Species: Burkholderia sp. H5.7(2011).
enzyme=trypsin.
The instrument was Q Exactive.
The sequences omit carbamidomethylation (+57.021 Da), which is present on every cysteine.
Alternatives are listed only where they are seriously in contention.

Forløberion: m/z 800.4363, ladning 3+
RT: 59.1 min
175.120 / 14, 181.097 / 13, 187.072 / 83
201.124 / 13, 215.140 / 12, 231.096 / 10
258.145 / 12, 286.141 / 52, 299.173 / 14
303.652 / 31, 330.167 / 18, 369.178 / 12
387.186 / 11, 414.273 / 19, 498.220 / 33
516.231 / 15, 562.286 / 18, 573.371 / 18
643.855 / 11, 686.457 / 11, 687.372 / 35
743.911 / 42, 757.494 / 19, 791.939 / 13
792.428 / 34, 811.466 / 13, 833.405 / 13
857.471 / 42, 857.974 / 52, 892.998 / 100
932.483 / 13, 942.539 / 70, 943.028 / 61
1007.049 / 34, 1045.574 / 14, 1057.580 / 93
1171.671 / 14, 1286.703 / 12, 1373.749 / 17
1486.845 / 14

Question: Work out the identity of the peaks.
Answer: y6 = 562.286; y8 = 833.405; y9 = 932.483; y10 = 1045.574; y12 = 1286.703; y12²⁺ = 643.855; y13 = 1373.749; y13²⁺ = 687.372; y14 = 1486.845; y14²⁺ = 743.911; y16²⁺ = 857.471; y17²⁺ = 892.998; y18²⁺ = 942.539; y19²⁺ = 1007.049; y20²⁺ = 1057.580; b2 = 187.072; b3 = 286.141; b4 = 387.186; b5 = 516.231; b4-H2O = 369.178; b5-H2O = 498.220; a3 = 258.145; internal-VT = 201.124; internal-TE = 231.096; internal-VAQ = 299.173; internal-VTE = 330.167; y16²⁺+i = 857.974

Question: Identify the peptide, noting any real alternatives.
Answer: {"DAVTEVAQVLSQLIVRDGEGATK": "99%"}

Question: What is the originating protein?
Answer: Arginine biosynthesis bifunctional protein ArgJ (argJ, A0A8I1AMP2, Burkholderia cepacia), residues 266 to 288; number of other genes with the same peptide: 1.

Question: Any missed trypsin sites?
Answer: Missed cleavage count: 1; located after R16.